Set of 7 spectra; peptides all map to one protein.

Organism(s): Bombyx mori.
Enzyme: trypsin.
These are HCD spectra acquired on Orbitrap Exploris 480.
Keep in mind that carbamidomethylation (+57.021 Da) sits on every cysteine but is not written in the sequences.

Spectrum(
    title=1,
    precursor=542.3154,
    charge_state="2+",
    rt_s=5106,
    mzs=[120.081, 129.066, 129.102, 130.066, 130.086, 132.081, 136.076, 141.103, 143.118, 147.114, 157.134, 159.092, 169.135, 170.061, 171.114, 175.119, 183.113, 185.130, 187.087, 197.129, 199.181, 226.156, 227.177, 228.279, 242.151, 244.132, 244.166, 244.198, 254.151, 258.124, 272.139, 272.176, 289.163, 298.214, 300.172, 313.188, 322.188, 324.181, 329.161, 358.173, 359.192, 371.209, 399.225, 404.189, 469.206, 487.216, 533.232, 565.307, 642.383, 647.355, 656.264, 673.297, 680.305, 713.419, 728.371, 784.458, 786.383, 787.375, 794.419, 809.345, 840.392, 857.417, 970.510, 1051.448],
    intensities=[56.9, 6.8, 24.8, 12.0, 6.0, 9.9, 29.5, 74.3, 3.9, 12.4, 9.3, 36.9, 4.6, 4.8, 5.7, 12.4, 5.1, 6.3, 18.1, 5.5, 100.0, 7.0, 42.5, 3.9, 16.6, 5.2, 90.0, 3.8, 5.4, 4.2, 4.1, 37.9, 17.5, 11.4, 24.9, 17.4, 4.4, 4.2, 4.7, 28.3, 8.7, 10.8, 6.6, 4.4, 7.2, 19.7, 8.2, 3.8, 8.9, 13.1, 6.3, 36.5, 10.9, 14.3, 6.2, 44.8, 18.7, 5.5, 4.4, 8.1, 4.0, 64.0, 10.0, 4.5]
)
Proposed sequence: LWAAVAIDPK (99%)
Ions assigned:
m/z 129.102: y1-H2O+
m/z 130.086: y1-NH3+
m/z 147.114: y1+
m/z 159.092: W immonium
m/z 226.156: y2-H2O+
m/z 242.151: int. AAV
m/z 244.166: y2+
m/z 272.176: a2+
m/z 300.172: b2+
m/z 313.188: int. AAVA
m/z 329.161: int. WAA
m/z 359.192: y3+
m/z 371.209: b3+
m/z 399.225: int. VAID
m/z 642.383: y6+
m/z 713.419: y7+
m/z 784.458: y8+
Likely interfering peptide: LLLAYGGQEFEDNR, 3+, precursor 542.27. Ions: y1+ 175.119, b2+ 227.177, y2+ 289.163, y3+ 404.189, y4+ 533.232, y5+ 680.305, y6+ 809.345, y9+ 1051.448

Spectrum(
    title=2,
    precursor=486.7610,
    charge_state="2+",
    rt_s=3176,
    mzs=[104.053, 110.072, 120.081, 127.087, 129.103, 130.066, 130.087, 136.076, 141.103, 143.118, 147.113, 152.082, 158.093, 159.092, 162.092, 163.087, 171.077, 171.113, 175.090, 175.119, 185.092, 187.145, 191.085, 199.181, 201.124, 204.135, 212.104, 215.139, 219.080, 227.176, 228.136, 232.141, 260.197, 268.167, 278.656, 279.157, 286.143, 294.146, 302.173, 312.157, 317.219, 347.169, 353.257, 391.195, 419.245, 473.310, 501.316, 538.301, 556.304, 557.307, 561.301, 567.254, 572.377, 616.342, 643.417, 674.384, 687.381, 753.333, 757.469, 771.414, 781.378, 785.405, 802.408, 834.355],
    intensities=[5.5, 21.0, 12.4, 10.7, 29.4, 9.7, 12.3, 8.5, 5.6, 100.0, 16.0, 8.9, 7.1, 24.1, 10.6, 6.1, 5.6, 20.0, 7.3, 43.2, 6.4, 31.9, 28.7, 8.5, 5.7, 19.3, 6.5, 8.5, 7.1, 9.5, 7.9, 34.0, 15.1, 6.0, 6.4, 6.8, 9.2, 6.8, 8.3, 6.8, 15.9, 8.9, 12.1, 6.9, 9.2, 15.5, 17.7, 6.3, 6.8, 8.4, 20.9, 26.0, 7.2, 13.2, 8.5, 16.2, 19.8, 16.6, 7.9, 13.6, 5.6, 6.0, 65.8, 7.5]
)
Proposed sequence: GIDADNIVR (99%)
Ions assigned:
m/z 143.118: a2+
m/z 158.093: y1-NH3+
m/z 171.113: b2+
m/z 175.119: y1+
m/z 286.143: b3+
m/z 501.316: y4+
m/z 616.342: y5+
m/z 687.381: y6+
m/z 781.378: b8-NH3+
m/z 802.408: y7+

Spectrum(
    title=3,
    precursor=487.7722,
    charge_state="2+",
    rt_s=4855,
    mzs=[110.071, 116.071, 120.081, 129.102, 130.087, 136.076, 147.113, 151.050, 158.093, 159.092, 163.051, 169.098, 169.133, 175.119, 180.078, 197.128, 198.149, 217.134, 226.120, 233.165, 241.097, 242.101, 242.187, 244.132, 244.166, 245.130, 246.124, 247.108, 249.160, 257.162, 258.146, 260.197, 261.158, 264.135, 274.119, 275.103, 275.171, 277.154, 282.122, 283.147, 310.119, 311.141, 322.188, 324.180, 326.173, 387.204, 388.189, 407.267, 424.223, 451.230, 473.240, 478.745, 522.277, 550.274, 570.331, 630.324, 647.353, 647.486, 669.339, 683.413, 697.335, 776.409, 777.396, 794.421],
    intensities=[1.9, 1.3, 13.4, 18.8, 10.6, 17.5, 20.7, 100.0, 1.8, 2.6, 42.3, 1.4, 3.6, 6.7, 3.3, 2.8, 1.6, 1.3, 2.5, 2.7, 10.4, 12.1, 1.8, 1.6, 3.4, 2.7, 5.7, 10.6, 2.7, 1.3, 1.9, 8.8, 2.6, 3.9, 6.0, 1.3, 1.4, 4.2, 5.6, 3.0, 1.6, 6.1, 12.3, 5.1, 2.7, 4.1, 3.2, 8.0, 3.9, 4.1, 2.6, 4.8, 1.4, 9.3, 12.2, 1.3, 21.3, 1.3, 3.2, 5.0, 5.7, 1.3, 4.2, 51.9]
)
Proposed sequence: QYIYFIK (99%)
Ions assigned:
m/z 120.081: F immonium
m/z 129.102: y1-H2O+
m/z 130.087: y1-NH3+
m/z 136.076: Y immonium
m/z 147.113: y1+
m/z 242.187: y2-H2O+
m/z 260.197: y2+
m/z 264.135: a2+
m/z 274.119: b2-H2O+
m/z 275.103: b2-NH3+
m/z 277.154: y4-NH3++
m/z 387.204: b3-H2O+
m/z 388.189: b3-NH3+
m/z 407.267: y3+
m/z 424.223: int. IYF
m/z 570.331: y4+
m/z 683.413: y5+
m/z 697.335: b5-H2O+

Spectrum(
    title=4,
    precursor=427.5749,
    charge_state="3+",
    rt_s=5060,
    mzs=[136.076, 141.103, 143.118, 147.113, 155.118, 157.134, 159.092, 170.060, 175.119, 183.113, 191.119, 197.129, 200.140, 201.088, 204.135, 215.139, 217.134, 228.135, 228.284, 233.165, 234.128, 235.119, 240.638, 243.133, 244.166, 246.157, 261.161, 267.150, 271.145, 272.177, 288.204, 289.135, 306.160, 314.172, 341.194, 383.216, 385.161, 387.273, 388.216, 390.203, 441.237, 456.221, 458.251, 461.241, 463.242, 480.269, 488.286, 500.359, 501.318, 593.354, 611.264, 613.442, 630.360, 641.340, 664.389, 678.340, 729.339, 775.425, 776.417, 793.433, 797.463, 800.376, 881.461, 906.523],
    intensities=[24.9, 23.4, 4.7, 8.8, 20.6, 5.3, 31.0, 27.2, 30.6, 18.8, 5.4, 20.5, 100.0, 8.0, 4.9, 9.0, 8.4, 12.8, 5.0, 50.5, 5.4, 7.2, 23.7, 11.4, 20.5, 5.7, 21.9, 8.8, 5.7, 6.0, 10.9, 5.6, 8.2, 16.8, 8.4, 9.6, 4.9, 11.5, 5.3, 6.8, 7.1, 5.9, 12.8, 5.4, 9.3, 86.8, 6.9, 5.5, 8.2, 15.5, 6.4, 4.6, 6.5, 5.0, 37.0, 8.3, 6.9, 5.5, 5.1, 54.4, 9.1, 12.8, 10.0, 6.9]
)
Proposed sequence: NIFLEALPHAR (99%)
Ions assigned:
m/z 175.119: y1+
m/z 200.140: a2+
m/z 201.088: int. EA
m/z 215.139: int. LE-CO
m/z 228.135: b2+
m/z 233.165: int. IF-CO
m/z 235.119: int. PH
m/z 240.638: y4++
m/z 243.133: int. LE
m/z 246.157: y2+
m/z 261.161: int. IF
m/z 314.172: int. LEA
m/z 383.216: y3+
m/z 388.216: y7-H2O++
m/z 390.203: int. FLE
m/z 461.241: int. FLEA
m/z 463.242: y4-NH3+
m/z 480.269: y4+
m/z 488.286: b4+
m/z 593.354: y5+
m/z 664.389: y6+
m/z 775.425: y7-H2O+
m/z 793.433: y7+
m/z 906.523: y8+

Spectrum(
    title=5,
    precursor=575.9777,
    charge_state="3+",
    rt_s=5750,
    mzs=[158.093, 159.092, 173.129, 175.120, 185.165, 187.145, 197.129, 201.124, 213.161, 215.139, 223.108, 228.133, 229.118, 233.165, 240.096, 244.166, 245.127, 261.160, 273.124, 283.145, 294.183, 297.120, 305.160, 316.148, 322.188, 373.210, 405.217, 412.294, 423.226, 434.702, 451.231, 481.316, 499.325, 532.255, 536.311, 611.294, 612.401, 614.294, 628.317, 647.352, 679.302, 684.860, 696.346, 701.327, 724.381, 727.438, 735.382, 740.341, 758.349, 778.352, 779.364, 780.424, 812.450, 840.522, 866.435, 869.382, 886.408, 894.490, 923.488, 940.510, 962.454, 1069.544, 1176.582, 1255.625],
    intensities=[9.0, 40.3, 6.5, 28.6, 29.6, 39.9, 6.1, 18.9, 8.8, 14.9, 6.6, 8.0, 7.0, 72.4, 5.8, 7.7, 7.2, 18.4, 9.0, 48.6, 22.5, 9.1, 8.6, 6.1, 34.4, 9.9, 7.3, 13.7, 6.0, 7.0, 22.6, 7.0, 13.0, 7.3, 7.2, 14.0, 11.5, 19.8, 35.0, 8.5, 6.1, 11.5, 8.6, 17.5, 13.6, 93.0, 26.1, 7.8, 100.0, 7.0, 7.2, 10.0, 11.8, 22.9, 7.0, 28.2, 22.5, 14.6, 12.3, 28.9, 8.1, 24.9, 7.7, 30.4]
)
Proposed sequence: KGLLSLDLQGSYEFR (99%)
Ions assigned:
m/z 158.093: y1-NH3+
m/z 175.120: y1+
m/z 305.160: y2-NH3+
m/z 322.188: y2+
m/z 412.294: b4+
m/z 434.702: y7-H2O++
m/z 451.231: y3+
m/z 481.316: b5-H2O+
m/z 499.325: b5+
m/z 614.294: y4+
m/z 701.327: y5+
m/z 727.438: b7+
m/z 740.341: y6-H2O+
m/z 758.349: y6+
m/z 840.522: b8+
m/z 869.382: y7-NH3+
m/z 886.408: y7+

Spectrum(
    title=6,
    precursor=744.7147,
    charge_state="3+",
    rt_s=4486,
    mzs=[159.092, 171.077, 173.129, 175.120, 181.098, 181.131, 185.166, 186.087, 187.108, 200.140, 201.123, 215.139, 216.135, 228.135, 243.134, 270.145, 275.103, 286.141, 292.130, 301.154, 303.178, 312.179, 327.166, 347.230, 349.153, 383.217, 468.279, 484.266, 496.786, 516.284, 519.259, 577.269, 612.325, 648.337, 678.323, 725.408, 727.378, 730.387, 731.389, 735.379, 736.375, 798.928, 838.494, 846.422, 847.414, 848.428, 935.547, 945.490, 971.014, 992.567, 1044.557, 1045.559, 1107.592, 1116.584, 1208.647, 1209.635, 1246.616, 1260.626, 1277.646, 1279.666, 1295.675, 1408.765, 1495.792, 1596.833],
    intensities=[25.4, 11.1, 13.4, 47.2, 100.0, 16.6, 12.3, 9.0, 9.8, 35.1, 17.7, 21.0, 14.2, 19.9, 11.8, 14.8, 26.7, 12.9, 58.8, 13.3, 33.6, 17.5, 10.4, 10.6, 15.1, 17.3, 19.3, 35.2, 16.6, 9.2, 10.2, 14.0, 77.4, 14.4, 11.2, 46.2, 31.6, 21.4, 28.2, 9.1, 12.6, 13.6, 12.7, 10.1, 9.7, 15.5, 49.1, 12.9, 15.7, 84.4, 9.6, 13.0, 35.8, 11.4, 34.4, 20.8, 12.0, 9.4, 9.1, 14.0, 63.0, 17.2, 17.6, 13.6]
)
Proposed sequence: YQGTSVTSLSTDGPLIQTAHR (99%)
Ions assigned:
m/z 173.129: int. VT-CO
m/z 175.120: y1+
m/z 186.087: int. QG
m/z 187.108: int. SV
m/z 201.123: int. VT
m/z 275.103: b2-NH3+
m/z 292.130: b2+
m/z 301.154: int. QTA
m/z 312.179: y2+
m/z 349.153: b3+
m/z 383.217: y3+
m/z 468.279: y8++
m/z 484.266: y4+
m/z 496.786: y9++
m/z 612.325: y5+
m/z 648.337: y12++
m/z 725.408: y6+
m/z 798.928: y15++
m/z 838.494: y7+
m/z 935.547: y8+
m/z 971.014: y19++
m/z 992.567: y9+
m/z 1107.592: y10+
m/z 1208.647: y11+
m/z 1295.675: y12+
m/z 1408.765: y13+
m/z 1495.792: y14+
m/z 1596.833: y15+

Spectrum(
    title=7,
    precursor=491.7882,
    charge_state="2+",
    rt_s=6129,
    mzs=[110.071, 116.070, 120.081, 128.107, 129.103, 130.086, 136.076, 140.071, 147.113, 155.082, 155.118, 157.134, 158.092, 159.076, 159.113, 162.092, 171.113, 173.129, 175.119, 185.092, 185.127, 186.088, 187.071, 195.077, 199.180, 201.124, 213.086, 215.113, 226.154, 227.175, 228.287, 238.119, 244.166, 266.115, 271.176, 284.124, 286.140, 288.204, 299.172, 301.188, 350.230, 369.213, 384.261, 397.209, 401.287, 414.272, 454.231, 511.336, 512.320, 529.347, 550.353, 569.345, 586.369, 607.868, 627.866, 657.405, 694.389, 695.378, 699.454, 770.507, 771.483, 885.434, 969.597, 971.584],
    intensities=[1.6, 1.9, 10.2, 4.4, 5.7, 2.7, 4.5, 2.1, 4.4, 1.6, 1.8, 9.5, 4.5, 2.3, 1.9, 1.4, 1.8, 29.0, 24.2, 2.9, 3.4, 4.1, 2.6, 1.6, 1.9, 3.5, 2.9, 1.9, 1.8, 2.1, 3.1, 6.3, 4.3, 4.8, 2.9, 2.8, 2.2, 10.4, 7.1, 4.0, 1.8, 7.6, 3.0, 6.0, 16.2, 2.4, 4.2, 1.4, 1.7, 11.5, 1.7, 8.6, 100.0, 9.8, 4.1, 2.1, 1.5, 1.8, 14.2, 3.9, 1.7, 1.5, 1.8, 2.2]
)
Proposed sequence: [-17.0265]-QTALGQLLR (99%)
Ions assigned:
m/z 157.134: int. AL-CO
m/z 158.092: y1-NH3+
m/z 171.113: int. LG
m/z 175.119: y1+
m/z 185.092: a2+
m/z 185.127: int. AL
m/z 186.088: int. GQ
m/z 195.077: b2-H2O+
m/z 199.180: int. LL-CO
m/z 213.086: b2+
m/z 227.175: int. LL
m/z 266.115: b3-H2O+
m/z 271.176: y2-NH3+
m/z 284.124: b3+
m/z 288.204: y2+
m/z 299.172: int. LGQ
m/z 350.230: y6++
m/z 369.213: a4+
m/z 384.261: y3-NH3+
m/z 397.209: b4+
m/z 401.287: y3+
m/z 454.231: b5+
m/z 511.336: y4-H2O+
m/z 512.320: y4-NH3+
m/z 529.347: y4+
m/z 569.345: y5-NH3+
m/z 586.369: y5+
m/z 695.378: b7+
m/z 699.454: y6+

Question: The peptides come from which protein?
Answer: Vitellogenin domain-containing protein (A0A8R2AMY0).

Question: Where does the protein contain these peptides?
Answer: QYIYFIK (30-36), KGLLSLDLQGSYEFR (208-222), GIDADNIVR (293-301), NIFLEALPHAR (346-356), LWAAVAIDPK (495-504), YQGTSVTSLSTDGPLIQTAHR (803-823), QTALGQLLR (1132-1140).

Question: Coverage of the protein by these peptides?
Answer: Coverage 6% (82/1326 residues).